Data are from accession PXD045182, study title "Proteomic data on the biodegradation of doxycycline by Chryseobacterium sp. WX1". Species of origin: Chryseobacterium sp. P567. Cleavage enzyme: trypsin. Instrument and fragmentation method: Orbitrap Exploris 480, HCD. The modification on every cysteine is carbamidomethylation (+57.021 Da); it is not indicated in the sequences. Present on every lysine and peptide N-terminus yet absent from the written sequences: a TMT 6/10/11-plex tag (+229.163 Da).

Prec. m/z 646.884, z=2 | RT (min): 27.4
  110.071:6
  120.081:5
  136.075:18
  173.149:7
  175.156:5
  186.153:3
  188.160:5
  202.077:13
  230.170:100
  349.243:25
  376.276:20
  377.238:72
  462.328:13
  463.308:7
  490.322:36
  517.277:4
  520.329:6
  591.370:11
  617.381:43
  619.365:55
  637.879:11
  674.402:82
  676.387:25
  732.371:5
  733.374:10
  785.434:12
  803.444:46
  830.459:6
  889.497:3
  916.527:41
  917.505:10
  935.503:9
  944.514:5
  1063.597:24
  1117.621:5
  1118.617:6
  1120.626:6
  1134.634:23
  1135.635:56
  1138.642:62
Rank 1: FIEGPGSK, probability 0.99
Modified residues: only the fixed ones
Elemental formula: C54[13C]8H99N11[15N]2O16
Specificity: one end was not made by the enzyme
Explained peaks: {"imm F": 120.081, "whole tag": 230.170, "a1": 349.243, "y1": 376.276, "b1": 377.238, "a2": 462.328, "y2": 463.308, "b2": 490.322, "y3": 520.329, "a3": 591.370, "y4": 617.381, "b3": 619.365, "parent-H2O(2+)": 637.879, "y5": 674.402, "b4": 676.387, "y6-H2O": 785.434, "y6": 803.444, "b6": 830.459, "y7": 916.527}